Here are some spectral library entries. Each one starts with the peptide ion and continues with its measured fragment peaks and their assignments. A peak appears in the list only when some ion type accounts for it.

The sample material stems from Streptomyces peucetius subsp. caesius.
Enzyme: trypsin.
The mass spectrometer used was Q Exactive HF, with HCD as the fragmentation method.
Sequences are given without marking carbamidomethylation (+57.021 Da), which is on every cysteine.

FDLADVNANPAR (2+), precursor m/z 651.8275
120.081(83.2) (imm. F)
157.134(10.6) (int. LA-CO)
158.092(5.9) (y1-NH3)
175.120(31.3) (y1)
185.130(9.0) (int. LA)
186.088(6.0) (int. NA)
187.108(5.7) (int. DV-CO)
201.124(16.1) (int. DL-CO)
215.104(5.2) (int. DV)
229.118(10.7) (int. DL)
235.107(35.4) (a2)
263.103(69.9) (b2)
300.157(23.6) (int. DLA)
326.181(22.0) (y3-NH3)
343.209(34.3) (y3)
348.192(7.9) (a3)
376.187(27.8) (b3)
440.225(6.3) (y4-NH3)
457.254(20.7) (y4)
528.290(30.4) (y5)
625.304(4.9) (y6-NH3)
642.333(69.4) (y6)
741.399(51.7) (y7)
856.431(100.0) (y8)
927.465(74.8) (y9)
1040.556(20.2) (y10)
1155.574(9.1) (y11)
Probability: 0.99

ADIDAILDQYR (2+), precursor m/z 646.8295
136.076(17.2) (imm. Y)
157.134(9.6) (int. AI-CO)
159.077(19.6) (a2)
175.119(42.0) (y1)
185.127(8.5) (int. AI)
187.071(42.7) (b2)
201.124(29.5) (int. DI-CO)
229.119(34.6) (int. DI)
300.155(47.1) (b3)
338.183(12.1) (y2)
344.148(16.9) (int. DID)
415.182(17.2) (b4)
449.215(12.9) (y3-NH3)
466.242(60.5) (y3)
486.220(23.3) (b5)
581.268(42.6) (y4)
694.351(100.0) (y5)
807.437(64.9) (y6)
878.473(60.3) (y7)
993.498(61.6) (y8)
Probability: 0.99

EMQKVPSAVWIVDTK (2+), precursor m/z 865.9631
129.102(49.8) (y1-H2O)
130.086(4.8) (y1-NH3)
147.113(8.3) (y1)
159.076(4.6) (int. SA)
159.092(14.2) (imm. W)
167.082(10.3) (int. PS-H2O)
185.092(7.1) (int. PS)
230.149(5.3) (y2-H2O)
233.096(10.1) (a2)
243.081(15.9) (b2-H2O)
248.161(25.8) (y2)
256.129(6.1) (int. PSA)
257.161(15.8) (int. QK)
260.106(10.1) (int. MQ)
261.090(7.1) (b2)
355.198(14.6) (int. VPSA)
363.189(12.0) (y3)
371.138(24.5) (b3-H2O)
389.149(19.7) (b3)
462.257(14.3) (y4)
499.234(6.5) (b4-H2O)
517.245(9.7) (b4)
541.278(17.0) (int. PSAVW)
575.342(10.9) (y5)
588.315(5.6) (a5)
598.302(44.4) (b5-H2O)
616.313(39.4) (b5)
654.361(20.1) (int. PSAVWI)
761.425(15.1) (y6)
857.447(4.6) (precursor-NH3++)
970.503(6.3) (b9)
1097.595(5.6) (y10-H2O)
1115.610(100.0) (y10)
1214.679(17.5) (y11)
Probability: 0.99

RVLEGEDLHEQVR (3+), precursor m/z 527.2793
110.072(67.3) (imm. H)
158.092(13.1) (y1-NH3)
175.119(43.3) (y1)
223.155(4.0) (int. LH-CO)
249.097(4.3) (int. HE-H2O)
251.150(12.0) (int. LH)
257.161(6.8) (y2-NH3)
258.110(4.6) (int. EQ)
267.108(9.5) (int. HE)
334.677(58.8) (y5++)
391.219(16.0) (y6++)
402.244(22.2) (y3)
448.727(6.1) (y7++)
494.237(3.8) (int. HEQV)
498.302(5.5) (b4)
513.274(5.2) (y4-H2O)
521.277(7.1) (precursor-H2O+++)
531.289(62.3) (y4)
555.331(5.8) (b5)
668.346(34.7) (y5)
684.369(7.7) (b6)
781.430(5.1) (y6)
782.376(7.4) (b7-NH3)
799.397(100.0) (b7)
896.464(5.2) (y7)
912.468(17.7) (b8)
Probability: 0.99

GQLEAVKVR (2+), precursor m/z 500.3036
72.082(8.5) (imm. V)
84.045(10.9) (imm. E-H2O)
84.081(4.7) (imm. K-NH3)
86.097(50.9) (imm. L/I)
101.072(3.8) (imm. Q)
102.055(6.1) (imm. E)
112.088(3.8) (imm. R-NH3)
158.093(7.9) (a2)
169.061(37.0) (b2-NH3)
175.119(33.6) (y1)
186.088(100.0) (b2)
215.140(6.9) (int. LE-CO)
243.134(8.9) (int. LE)
274.187(5.4) (y2)
286.698(5.1) (y5++)
299.171(10.7) (b3)
342.213(7.3) (y6-H2O++)
351.221(4.4) (y6++)
402.282(18.6) (y3)
407.762(11.6) (y7++)
462.785(4.4) (y8-H2O++)
463.278(16.8) (y8-NH3++)
572.389(50.0) (y5)
683.422(3.8) (y6-H2O)
701.433(54.6) (y6)
814.516(37.2) (y7)
Probability: 0.99